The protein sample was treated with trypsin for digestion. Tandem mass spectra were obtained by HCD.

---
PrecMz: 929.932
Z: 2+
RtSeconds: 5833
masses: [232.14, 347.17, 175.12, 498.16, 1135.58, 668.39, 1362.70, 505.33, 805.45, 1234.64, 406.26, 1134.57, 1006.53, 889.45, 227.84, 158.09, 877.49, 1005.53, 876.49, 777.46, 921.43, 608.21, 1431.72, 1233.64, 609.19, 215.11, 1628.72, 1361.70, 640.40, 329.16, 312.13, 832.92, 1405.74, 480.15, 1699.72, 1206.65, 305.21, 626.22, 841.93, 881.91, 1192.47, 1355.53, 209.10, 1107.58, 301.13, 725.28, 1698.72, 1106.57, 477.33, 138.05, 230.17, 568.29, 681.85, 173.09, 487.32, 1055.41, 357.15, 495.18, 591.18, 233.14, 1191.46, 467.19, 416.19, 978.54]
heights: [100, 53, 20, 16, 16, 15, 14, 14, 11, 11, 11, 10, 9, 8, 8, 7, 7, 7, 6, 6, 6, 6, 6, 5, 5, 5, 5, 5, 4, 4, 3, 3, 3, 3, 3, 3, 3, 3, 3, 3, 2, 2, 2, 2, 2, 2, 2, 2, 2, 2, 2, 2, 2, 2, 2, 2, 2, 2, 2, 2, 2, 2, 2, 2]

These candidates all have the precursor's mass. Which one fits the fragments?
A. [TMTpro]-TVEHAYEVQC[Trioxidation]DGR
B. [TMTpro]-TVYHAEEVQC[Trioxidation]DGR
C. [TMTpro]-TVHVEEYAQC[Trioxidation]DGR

Answer: B, [TMTpro]-TVYHAEEVQC[Trioxidation]DGR.

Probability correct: 0.90
Ion assignments: 232.14 y2 | 347.17 y3 | 175.12 y1 | 498.16 y4 | 668.39 b3 | 505.33 b2 | 805.45 b4 | 406.26 b1 | 1134.57 b7 | 158.09 y1-17 | 1005.53 b6 | 876.49 b5 | 777.46 a4 | 608.21 y5-18 | 1233.64 b8 | 609.19 y5-17 | 215.11 y2-17 | 1361.70 b9 | 640.40 a3 | 329.16 y3-18 | 480.15 y4-18 | 305.21 tag ion | 626.22 y5 | 209.10 int HA | 1107.58 a7 13C | 301.13 int YH | 725.28 y6 | 1106.57 a7 | 477.33 a2 | 487.32 b2-18 | 1191.46 y10 | 467.19 int HAEE